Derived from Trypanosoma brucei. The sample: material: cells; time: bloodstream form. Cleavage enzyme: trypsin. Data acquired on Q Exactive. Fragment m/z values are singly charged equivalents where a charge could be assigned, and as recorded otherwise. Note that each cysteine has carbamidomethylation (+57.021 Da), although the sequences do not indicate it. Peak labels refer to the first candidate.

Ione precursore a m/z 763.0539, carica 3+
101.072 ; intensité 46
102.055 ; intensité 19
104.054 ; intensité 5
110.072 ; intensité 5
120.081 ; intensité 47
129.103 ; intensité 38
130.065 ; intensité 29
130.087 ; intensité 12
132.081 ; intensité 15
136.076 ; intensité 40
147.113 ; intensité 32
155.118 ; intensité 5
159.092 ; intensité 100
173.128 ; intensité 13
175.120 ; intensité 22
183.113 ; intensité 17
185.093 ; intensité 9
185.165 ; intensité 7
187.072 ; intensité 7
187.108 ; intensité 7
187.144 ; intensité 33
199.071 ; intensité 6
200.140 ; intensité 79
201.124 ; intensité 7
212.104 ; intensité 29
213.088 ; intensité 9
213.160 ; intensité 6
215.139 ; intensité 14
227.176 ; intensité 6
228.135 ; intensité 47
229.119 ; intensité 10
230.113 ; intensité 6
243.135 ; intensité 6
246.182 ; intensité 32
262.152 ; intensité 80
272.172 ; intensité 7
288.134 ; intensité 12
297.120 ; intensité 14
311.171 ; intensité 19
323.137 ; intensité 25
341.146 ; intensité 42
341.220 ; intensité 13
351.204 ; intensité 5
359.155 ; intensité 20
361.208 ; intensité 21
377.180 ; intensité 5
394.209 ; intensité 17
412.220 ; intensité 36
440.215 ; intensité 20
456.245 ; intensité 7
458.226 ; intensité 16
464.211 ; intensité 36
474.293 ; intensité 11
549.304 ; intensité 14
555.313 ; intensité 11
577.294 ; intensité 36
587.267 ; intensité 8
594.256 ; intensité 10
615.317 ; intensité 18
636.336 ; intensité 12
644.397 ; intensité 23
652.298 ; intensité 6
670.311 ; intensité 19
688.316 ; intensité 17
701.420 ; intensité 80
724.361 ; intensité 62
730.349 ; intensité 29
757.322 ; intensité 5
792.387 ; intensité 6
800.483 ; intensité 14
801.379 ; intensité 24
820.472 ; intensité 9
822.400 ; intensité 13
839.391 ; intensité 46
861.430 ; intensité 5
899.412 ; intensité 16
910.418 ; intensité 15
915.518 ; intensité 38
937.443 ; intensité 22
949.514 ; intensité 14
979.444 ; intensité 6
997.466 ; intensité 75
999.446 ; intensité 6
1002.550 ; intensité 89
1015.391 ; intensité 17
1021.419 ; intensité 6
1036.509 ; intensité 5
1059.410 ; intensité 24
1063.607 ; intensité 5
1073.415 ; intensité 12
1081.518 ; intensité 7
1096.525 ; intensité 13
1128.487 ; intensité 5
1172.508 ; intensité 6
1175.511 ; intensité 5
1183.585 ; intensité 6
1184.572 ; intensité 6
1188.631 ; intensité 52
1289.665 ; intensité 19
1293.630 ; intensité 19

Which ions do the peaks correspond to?
147.113  y1 +K
246.182  y2 +V
361.208  y3 +D
474.293  y4 +L
644.397  y6 +GL
701.420  y7 +G
800.483  y8 +V
915.518  y9 +D
1002.550  y10 +S
1188.631  y11 +W
1289.665  y12 +T
359.155  b3 +ETQ
458.226  b4 +V
587.267  b5 +E
688.316  b6 +T
899.412  b8 +PN
129.103  y1-H2O
130.087  y1-NH3
636.336  y12-H2O^2
213.088  b2-H2O
341.146  b3-H2O
440.215  b4-H2O
670.311  b6-H2O
1081.518  b10-H2O
102.055  a1
228.135  int. GGL
311.171  int. PNV
341.220  int. GGLL
412.220  int. TPNV
101.072  Imm-Q
159.092  Imm-W

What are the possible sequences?
ETQVETPNVTWSDVGGLLDVK, confident

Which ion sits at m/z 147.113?
The ion y1 gives the peak at m/z 147.113; it corresponds to the last residue (K), charge 1+.

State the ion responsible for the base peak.
m/z 159.092 represents Imm-W, namely the immonium ion of tryptophan.

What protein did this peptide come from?
Valosin-containing protein homolog (Tb10.70.1190, Q38B27), residues 455 to 475.